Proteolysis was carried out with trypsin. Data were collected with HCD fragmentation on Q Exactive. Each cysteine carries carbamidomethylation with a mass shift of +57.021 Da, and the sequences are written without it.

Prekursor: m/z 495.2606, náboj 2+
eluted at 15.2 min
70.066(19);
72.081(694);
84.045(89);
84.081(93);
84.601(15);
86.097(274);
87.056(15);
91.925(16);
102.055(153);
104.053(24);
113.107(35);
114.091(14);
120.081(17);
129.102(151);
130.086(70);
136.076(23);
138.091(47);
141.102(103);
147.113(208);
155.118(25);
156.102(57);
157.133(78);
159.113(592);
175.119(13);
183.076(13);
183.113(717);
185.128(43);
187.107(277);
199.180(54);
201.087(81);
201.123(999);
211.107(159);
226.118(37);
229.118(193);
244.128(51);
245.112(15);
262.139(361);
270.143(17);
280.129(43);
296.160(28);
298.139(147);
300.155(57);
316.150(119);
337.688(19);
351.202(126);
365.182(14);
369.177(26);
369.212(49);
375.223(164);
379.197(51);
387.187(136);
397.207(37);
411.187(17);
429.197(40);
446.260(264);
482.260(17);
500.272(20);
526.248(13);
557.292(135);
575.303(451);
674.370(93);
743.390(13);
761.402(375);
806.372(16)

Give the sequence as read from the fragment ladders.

The neutral mass of the precursor (m/z 495.2606, 2+) is 988.507 Da.

Start at 19.018 (water plus a proton) and follow the y series from the C-terminus:
y1 147.113: +128.095 = K
y2 262.139: +115.026 = D
y3 375.223: +113.084 = L/I
y4 446.260: +71.037 = A
y5 575.303: +129.043 = E
y6 674.370: +99.067 = V
y7 761.402: +87.032 = S
Mass difference, last y ion to MH+: 228.11 = a gap that fits D + L/I, or E + V, or M + P (order open)

b series, N-terminal end first, starting from the mass of a proton (1.007):
b2 229.118: +228.111 = a gap that fits D + L/I, or E + V, or M + P (order open)
b3 316.150: +87.032 = S

These steps get as far as <gap 228.111>SVEALDK, leaving the gaps open. Leu and Ile weigh the same, so both are written L.

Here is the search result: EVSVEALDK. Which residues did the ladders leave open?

EV weighs 228.111, for the gap of 228.111.
Whole peptide: calculated 988.508 Da, measured 988.507.

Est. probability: 0.99
Matched peaks:
72.081 V immonium
84.045 E-18 immonium
84.081 K-17 immonium
86.097 L/I immonium
102.055 a1
129.102 y1-18
130.086 y1-17
147.113 y1
157.133 internal-AL-28
159.113 internal-VS-28
183.076 internal-EA-18
185.128 internal-AL
187.107 internal-VS
201.087 internal-EA
201.123 a2
211.107 b2-18
229.118 b2
244.128 y2-18
245.112 y2-17
262.139 y2
298.139 b3-18
300.155 internal-VEA
316.150 b3
337.688 y6^2+
375.223 y3
387.187 internal-SVEA
397.207 b4-18
429.197 internal-EALD
446.260 y4
526.248 b5-18
557.292 y5-18
575.303 y5
674.370 y6
743.390 y7-18
761.402 y7